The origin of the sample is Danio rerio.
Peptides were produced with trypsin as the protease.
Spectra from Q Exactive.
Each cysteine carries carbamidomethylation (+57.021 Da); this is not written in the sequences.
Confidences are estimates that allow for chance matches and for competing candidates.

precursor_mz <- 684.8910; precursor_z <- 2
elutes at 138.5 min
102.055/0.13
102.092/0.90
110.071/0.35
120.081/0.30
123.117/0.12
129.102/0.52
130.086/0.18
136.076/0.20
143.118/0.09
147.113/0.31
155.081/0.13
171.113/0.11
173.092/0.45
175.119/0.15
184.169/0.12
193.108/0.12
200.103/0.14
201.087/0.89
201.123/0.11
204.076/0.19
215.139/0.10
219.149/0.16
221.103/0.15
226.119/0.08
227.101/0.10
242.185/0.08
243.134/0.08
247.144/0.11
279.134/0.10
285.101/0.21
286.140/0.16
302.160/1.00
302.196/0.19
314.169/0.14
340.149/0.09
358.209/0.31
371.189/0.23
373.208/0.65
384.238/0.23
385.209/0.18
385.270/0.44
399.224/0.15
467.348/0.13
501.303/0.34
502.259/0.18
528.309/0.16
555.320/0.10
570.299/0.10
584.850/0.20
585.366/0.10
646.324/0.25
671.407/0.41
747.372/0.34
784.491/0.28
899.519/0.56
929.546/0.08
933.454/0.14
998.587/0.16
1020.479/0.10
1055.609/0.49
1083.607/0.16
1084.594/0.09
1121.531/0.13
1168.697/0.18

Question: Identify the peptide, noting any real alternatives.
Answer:
- AELGVDLGIKPEK (firm, 99%)

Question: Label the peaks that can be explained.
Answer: 201.087 [b2], 373.208 [y3], 899.519 [y8], 129.102 [y1-18], 1055.609 [y10], 173.092 [a2], 671.407 [y6], 501.303 [y4], 147.113 [y1], 784.491 [y7], 371.189 [b4], 384.238 [y7-17(2+)], 584.850 [y11(2+)], 385.209 [int. LGVD], 130.086 [y1-17], 1168.697 [y11], 998.587 [y9], 528.309 [y10(2+)], 286.140 [int. DLG], 399.224 [int. ELGV], 314.169 [b3], 102.055 [E immonium]

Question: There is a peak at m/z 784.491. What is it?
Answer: The ion at m/z 784.491 is y7, corresponding to the last 7 residues (LGIKPEK), charge 1+.